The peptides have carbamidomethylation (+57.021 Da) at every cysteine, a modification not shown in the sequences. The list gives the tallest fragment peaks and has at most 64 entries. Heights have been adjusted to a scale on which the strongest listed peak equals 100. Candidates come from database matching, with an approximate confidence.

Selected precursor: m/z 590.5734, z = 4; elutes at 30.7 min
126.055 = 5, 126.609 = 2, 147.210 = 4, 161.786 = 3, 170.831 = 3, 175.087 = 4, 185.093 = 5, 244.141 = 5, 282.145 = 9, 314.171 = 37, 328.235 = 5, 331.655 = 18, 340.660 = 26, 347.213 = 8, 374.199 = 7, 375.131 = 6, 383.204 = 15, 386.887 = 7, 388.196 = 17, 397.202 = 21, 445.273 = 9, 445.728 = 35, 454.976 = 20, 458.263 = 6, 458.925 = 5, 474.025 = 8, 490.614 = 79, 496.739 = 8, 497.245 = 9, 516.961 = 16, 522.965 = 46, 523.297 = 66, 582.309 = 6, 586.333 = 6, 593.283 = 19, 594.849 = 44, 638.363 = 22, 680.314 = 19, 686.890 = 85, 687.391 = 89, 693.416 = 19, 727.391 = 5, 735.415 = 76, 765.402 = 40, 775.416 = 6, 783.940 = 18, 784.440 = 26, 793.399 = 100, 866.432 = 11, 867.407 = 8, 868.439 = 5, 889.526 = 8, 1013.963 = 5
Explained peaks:
ion	m/z
y_6+	693.416
y_6++	347.213
y_8++ +PV	445.273
y_11++ +PTT	594.849
y_12++ +S	638.363
y_13++ +P	686.890
y_13+++	458.263
y_14++ +P	735.415
y_14+++	490.614
y_15++ +P	783.940
y_15+++	522.965
b_2+ +SR	244.141
b_5+ +PHD	593.283
b_6+ +S	680.314
b_6++	340.660
b_7+ +L	793.399
b_7++	397.202
b_8++ +P	445.728
y_11-NH3++	586.333
b_6-H2O++	331.655
b_7-H2O++	388.196
a_7+	765.402
int(PS)	185.093
int(PPS)	282.145
y_15+++ iso1	523.297
y_13++ iso1	687.391
y_15++ iso1	784.440
Assignment: SRPHDSLPPPSPTTPVPAPRPR - 90%
Monoisotopic mass: 2358.2557 Da; Share of listed intensity explained: 81%

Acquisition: Organism: Homo sapiens. Note that fragmentation was by HCD.